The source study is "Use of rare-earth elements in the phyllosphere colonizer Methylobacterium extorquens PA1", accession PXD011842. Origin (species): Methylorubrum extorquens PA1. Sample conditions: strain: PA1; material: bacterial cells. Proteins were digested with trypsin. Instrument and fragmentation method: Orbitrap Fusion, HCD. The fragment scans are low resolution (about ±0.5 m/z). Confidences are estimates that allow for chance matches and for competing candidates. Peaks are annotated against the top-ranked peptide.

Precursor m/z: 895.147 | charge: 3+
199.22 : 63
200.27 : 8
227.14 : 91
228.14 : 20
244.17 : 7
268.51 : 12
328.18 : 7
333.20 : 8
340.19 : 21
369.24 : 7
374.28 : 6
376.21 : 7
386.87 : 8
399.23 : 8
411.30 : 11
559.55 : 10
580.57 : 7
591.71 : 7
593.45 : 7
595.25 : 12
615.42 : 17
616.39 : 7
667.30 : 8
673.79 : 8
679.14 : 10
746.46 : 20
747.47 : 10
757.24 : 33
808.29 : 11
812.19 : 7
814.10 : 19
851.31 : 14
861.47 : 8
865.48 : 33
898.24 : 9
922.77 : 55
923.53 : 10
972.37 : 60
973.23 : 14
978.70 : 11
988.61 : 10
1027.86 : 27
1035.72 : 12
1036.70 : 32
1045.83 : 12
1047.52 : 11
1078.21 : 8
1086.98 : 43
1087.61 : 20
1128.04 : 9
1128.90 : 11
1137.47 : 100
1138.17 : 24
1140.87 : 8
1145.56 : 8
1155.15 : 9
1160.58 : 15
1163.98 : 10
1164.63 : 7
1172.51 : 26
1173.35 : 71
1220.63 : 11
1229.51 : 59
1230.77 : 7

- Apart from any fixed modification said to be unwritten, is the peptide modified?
  No.

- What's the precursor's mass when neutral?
  2682.419 Da [(m/z − 1.00728) × 3].

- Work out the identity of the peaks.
  1137.47 → y(20) 2+
227.14 → b(2)
199.22 → a(2)
972.37 → y(17) 2+
1229.51 → y(22) 2+
922.77 → y(16) 2+
1086.98 → y(19) 2+
757.24 → y(13) 2+
1172.51 → y(21) 2+
340.19 → b(3)
746.46 → y(7)
615.42 → y(6)
1160.58 → y(10)
595.25 → b(6)-H2O
411.30 → b(4)
1047.52 → y(9)
679.14 → y(12) 2+
747.47 → y(7) isotope
861.47 → y(8)
616.39 → y(6) isotope
244.17 → y(4) 2+
374.28 → y(3)

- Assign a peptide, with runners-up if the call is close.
  LLIATTQVDSERPVLWDMGAIAQR
Conf.: 99%